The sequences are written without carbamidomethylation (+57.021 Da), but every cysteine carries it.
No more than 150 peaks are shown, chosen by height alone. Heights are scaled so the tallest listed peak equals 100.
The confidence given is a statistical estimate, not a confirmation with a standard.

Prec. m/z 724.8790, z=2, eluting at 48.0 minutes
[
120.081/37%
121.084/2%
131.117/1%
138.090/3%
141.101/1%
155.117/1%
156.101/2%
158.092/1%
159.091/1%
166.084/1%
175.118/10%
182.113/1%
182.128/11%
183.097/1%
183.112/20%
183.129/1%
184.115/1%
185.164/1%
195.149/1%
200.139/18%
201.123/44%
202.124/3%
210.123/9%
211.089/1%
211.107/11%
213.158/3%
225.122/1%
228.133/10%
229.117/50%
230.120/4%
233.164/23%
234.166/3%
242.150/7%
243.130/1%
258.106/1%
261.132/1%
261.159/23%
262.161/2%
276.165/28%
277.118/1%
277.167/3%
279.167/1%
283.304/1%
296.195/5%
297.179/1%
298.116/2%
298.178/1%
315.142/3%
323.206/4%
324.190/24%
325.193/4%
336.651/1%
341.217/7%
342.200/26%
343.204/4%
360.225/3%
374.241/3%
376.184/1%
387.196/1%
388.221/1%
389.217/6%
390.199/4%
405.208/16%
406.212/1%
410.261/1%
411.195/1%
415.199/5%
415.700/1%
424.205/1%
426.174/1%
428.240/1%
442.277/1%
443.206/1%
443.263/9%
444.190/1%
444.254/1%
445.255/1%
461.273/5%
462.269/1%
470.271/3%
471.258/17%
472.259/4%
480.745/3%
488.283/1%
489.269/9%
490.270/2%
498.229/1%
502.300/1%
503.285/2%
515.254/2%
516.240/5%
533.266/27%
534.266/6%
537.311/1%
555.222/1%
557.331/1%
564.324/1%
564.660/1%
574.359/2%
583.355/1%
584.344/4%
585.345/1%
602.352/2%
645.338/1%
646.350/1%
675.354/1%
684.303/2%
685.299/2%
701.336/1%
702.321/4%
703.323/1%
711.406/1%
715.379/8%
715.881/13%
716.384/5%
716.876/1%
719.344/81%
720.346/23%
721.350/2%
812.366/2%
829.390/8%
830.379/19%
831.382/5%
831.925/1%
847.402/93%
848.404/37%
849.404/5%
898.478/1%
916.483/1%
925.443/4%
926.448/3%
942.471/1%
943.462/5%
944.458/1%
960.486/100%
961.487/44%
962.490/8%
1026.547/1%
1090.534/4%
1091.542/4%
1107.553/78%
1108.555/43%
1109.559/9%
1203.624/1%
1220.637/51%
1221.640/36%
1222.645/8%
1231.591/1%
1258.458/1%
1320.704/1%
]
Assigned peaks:
960.49	y7
847.40	y6
719.34	y5
1107.55	y8
1220.64	y9
229.12	b2
201.12	a2
961.49	y7 M+1
1108.56	y8 M+1
120.08	imm(F)
848.40	y6 M+1
1221.64	y9 M+1
276.17	y2
533.27	y4
342.20	b3
324.19	b3-H2O
233.16	internal LF-CO
720.35	y5 M+1
261.16	internal LF
830.38	y6-NH3
471.26	b4-H2O
405.21	y3
211.11	b2-H2O
175.12	y1
1109.56	y8 M+2
489.27	b4
829.39	y6-H2O
1222.65	y9 M+2
962.49	y7 M+2
242.15	internal LQ
389.22	internal FLQ
534.27	y4 M+1
415.20	y6-H2O(2+)
849.40	y6 M+2
516.24	y4-NH3
831.38	y6-NH3 M+1
461.27	a4
943.46	y7-NH3
343.20	b3 M+1
584.34	b5-H2O
325.19	b3-H2O M+1
1091.54	y8-NH3 M+1
1090.53	y8-NH3
702.32	y5-NH3
230.12	b2 M+1
472.26	b4-H2O M+1
374.24	internal LFL
234.17	internal LF-CO M+1
315.14	internal QW
202.12	a2 M+1
213.16	internal VL
360.23	internal VLF
277.17	y2 M+1
480.75	y7(2+)
515.25	y4-H2O
721.35	y5 M+2
490.27	b4 M+1
574.36	a5
262.16	internal LF M+1
602.35	b5
121.08	imm(F) M+1
387.20	y3-H2O
158.09	y1-NH3
424.21	y6(2+)
406.21	y3 M+1
898.48	b7-H2O
942.47	y7-H2O
185.16	internal VL-CO
159.09	imm(W)
944.46	y7-NH3 M+1
916.48	b7
502.30	internal LFLQ
703.32	y5-NH3 M+1
585.35	b5-H2O M+1
701.34	y5-H2O
415.70	y6-H2O(2+) M+1
258.11	internal QE
Top candidate: Q[+0.9840]VLFLQWQETR, probability 99%
Formula: C67H101N17O19 | Bond coverage: 9 of 10 | Protein: N-acetyllactosaminide beta-1,3-N-acetylglucosaminyltransferase 3 (B3GNT3, Q9Y2A9) | Position in protein: 189-199 | Residues the ladder does not order: Q1-V2

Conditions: The sample under study is from Homo sapiens. Proteins were cut into peptides with trypsin. For these spectra the fragmentation method was HCD.